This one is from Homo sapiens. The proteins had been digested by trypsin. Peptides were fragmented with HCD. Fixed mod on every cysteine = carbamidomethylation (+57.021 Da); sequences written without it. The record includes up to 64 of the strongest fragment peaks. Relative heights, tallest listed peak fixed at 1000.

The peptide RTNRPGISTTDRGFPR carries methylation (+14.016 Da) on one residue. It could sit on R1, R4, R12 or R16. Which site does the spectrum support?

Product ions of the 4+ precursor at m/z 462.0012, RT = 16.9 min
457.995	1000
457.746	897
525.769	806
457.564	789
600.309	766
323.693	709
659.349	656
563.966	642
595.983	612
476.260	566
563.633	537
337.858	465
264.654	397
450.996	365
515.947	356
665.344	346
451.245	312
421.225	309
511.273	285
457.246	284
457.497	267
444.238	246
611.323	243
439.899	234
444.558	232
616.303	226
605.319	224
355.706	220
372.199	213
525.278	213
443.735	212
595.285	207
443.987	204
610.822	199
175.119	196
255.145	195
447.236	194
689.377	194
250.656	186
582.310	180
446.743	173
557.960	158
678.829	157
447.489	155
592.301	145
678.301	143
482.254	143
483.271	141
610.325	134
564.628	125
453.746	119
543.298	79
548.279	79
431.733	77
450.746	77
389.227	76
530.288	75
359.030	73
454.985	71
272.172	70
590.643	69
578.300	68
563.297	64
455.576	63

Putting the modification on R12 matches b12+++ at 457.246, y4+ at 476.260 and b14+++ at 525.278; putting it on R16 does not. Modification at R12 explains y5++ at 323.693, y9++ at 525.769 and b11++ at 600.309; modification at R4 does not. Checked against y5++ at 323.693, y9++ at 525.769 and b11++ at 600.309: R12 fits, no fit for R1. R12 is the site: RTNRPGISTTDR(me)GFPR.

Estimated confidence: firm
Ions assigned: y1+ 175.119, y2+ 272.172, y4+ 476.260, y5++ 323.693, y7++ 431.733, y8++ 482.254, y9++ 525.769, y10++ 582.310, y11++ 610.822, y12++ 659.349, y12+++ 439.899, y15+++ 563.633, b3+ 372.199, b4++ 264.654, b11++ 600.309, b12+++ 457.246, b14+++ 525.278, y2-NH3+ 255.145, b4-NH3+ 511.273, b6-NH3+ 665.344, b7-H2O++ 389.227, b9-H2O++ 483.271, p-H2O++++ 457.497, p-NH3++++ 457.746, p-NH3++++ iso1 457.995, y15+++ iso1 563.966, y11++ iso1 611.323